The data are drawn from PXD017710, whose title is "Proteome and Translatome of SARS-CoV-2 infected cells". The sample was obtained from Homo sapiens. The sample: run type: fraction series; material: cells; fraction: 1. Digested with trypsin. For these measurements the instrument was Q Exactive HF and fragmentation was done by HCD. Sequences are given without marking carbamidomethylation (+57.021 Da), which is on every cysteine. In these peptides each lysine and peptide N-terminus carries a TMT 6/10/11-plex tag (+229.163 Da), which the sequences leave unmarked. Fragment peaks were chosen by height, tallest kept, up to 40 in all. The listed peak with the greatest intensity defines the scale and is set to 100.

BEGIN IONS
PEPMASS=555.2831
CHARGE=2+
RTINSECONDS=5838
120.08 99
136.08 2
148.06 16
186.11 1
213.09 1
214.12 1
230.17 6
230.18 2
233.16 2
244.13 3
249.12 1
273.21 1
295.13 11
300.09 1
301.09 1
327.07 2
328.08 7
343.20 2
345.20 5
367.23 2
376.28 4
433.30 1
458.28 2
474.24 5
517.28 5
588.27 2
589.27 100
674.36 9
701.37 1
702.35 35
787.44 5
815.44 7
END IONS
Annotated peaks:
imm(F)	120.08
y1	148.06
whole tag	230.17
y2	295.13
b1	345.20
b2	474.24
b3	589.27
a4	674.36
b4	702.35
a5	787.44
b5	815.44
Proposed sequence: DEDLLFE
Certainty: 99%
Mods: only the fixed ones
Theoretical neutral mass: 1108.5491 Da
Error: +2.3 ppm
Cleavages seen: 6 of 6
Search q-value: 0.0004
Protein's organism: Homo sapiens
Precursor neutral mass: 1108.552 Da